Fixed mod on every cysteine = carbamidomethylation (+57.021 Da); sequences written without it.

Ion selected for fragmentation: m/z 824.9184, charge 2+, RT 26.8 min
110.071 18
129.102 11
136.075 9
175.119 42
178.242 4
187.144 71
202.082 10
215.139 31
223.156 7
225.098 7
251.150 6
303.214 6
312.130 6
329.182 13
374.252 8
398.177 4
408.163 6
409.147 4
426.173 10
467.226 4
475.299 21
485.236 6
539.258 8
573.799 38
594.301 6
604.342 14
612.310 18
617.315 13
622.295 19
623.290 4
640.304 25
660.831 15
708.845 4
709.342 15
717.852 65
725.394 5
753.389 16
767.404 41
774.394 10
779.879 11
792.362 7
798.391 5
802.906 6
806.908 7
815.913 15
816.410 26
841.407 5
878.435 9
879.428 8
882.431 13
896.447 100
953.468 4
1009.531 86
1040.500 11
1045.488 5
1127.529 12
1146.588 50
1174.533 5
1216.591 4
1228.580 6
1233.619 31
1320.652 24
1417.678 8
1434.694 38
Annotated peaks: 175.119 = y1 | 303.214 = y2 | 374.252 = y3 | 475.299 = y4 | 604.342 = y5 | 767.404 = y6 | 896.447 = y7 | 1009.531 = y8 | 1146.588 = y9 | 573.799 = y9++ | 1233.619 = y10 | 617.315 = y10++ | 1320.652 = y11 | 660.831 = y11++ | 1434.694 = y12 | 717.852 = y12++ | 774.394 = y13++ | 215.139 = b2 | 329.182 = b3 | 640.304 = b6 | 753.389 = b7 | 882.431 = b8 | 1045.488 = b9 | 1174.533 = b10 | 878.435 = y7-H2O | 879.428 = y7-NH3 | 1216.591 = y10-NH3 | 1417.678 = y12-NH3 | 708.845 = y12-H2O++ | 709.342 = y12-NH3++ | 485.236 = b5-H2O | 622.295 = b6-H2O | 187.144 = a2 | 612.310 = a6 | 725.394 = a7 | 815.913 = p-H2O++ | 816.410 = p-NH3++ | 202.082 = int. NS | 223.156 = int. HI-CO | 225.098 = int. SH | 251.150 = int. HI | 312.130 = int. SSH | 426.173 = int. NSSH | 467.226 = int. SHIE | 110.071 = immonium H | 136.075 = immonium Y
Peptide call: TINSSHIEYETAKR
Match confidence: secure
Runners-up: none close
Mods: none
Formula: C70H113N21O25
Calculated mass: 1647.8216 Da
Share of listed intensity explained: 89%
Cleavages seen: 13 of 13
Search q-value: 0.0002
Source protein: Elongation factor Tu (tuf, A0A2A6EK37)
Peptide ends: one end was not made by the enzyme
Stretches of unproven order: none

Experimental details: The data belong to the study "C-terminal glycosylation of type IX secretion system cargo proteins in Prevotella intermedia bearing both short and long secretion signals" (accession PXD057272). Sample origin: Prevotella intermedia ATCC 25611 = DSM 20706. The sample: strain: ATCC 25611; medium: brain-heart infusion and tryptic soy broth with hemin, vitamin K and cysteine; time: 24 h growth. Proteolysis: trypsin. These spectra were measured on Orbitrap Fusion Lumos.